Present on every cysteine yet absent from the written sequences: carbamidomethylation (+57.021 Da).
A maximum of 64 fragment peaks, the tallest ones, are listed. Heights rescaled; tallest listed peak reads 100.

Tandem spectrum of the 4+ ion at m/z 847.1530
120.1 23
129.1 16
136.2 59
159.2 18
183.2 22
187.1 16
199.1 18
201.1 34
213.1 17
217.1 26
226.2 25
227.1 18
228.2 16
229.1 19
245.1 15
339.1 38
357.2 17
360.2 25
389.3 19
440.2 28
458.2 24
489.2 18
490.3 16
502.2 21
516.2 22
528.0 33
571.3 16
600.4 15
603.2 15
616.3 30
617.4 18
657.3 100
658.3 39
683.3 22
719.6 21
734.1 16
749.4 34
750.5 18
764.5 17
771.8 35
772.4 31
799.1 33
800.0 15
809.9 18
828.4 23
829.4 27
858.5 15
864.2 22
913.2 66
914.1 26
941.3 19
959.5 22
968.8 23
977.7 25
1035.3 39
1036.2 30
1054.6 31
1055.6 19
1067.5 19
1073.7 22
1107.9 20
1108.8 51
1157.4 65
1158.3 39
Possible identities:
  EVQTPQYLNPFDEPEAFVTIKDS[Phospho]PPQSTK: 95%
Mods: phosphorylation on S23; Calculated monoisotopic mass: 3384.5803 Da; Precursor error: +0.8 ppm; Explained intensity: 50%; Bonds covered: 13 of 28; Taxon: Homo sapiens; Order not shown by the fragments: E1-V2, P5-Q6, Y7-L8, P14-A16, F17-I20, K21-S23, P24-K29
Marked peaks:
120.1	imm. F
129.1	y_1-H2O
136.2	imm. Y
201.1	a_2
229.1	b_2
339.1	b_3-H2O
357.2	b_3
440.2	b_4-H2O
458.2	b_4
657.3	y_6
658.3	y_6 13C
683.3	b_6
764.5	y_13++
771.8	y_20+++
809.9	y_21+++
828.4	b_7-H2O
864.2	y_16-H3PO4++ or y_15++
913.2	y_16++
959.5	b_8
977.7	y_17++
1035.3	y_18++
1067.5	y_9
1073.7	b_9
1108.8	y_19++
1157.4	y_20++

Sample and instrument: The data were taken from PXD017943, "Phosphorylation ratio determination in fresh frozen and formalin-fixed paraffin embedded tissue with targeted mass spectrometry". Organism(s): Homo sapiens. Sample conditions: material: fresh frozen brain tissue; clinical group: normal brain. Source instrument: Orbitrap Fusion Lumos. Fragment m/z values are accurate only to about 0.5.